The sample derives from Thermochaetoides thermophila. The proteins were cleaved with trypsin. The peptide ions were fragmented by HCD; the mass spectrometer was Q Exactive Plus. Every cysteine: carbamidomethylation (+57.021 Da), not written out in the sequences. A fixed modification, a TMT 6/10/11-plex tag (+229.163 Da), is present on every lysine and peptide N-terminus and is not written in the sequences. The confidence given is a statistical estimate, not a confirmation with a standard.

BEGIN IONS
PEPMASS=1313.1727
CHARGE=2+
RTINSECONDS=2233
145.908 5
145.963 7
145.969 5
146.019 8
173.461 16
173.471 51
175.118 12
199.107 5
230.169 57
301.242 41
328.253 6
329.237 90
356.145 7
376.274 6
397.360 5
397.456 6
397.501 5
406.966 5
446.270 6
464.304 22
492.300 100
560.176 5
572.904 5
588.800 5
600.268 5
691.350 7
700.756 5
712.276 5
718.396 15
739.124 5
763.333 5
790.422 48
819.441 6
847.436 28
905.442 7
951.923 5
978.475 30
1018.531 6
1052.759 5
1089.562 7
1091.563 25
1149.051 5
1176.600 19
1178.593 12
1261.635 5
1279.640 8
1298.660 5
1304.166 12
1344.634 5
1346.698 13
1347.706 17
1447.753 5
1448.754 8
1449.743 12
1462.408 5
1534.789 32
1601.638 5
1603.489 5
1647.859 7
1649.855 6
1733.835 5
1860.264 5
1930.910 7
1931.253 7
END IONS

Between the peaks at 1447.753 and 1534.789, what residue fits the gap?
The gap equals 87.036 and corresponds to serine (S), which has a residue mass of 87.032.

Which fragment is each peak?
175.12 = y1 +R, 446.27 = y4 +SIA, 691.35 = y6 +MN, 790.42 = y7 +V, 905.44 = y8 +D, 1018.53 = y9 +I, 1089.56 = y10 +A, 1176.60 = y11 +S, 588.80 = y11^2, 1346.70 = y13 +GI, 1447.75 = y14 +T, 1534.79 = y15 +S, 1647.86 = y16 +I, 1149.05 = y21^2, 329.24 = b1 +V, 492.30 = b2 +Y, 718.40 = b4 +PE, 847.44 = b5 +E, 978.48 = b6 +M, 1091.56 = b7 +I, 1178.59 = b8 +S, 1279.64 = b9 +T, 1449.74 = b11 +GI, 1261.64 = b9-18, 301.24 = a1, 464.30 = a2, 819.44 = a5, 1304.17 = precursor-18^2, 356.15 = internal PEE, 600.27 = internal PEEMI, 230.17 = whole tag, 1347.71 = y13+i, 1448.75 = y14+i

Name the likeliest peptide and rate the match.
- VYPEEMISTGISAIDVMNSIAR - 99%

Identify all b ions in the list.
b1, b2, b4, b5, b6, b7, b8, b9 and b11.

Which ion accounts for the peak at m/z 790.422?
The ion at m/z 790.422 is y7, corresponding to the last 7 residues (VMNSIAR), charge 1+.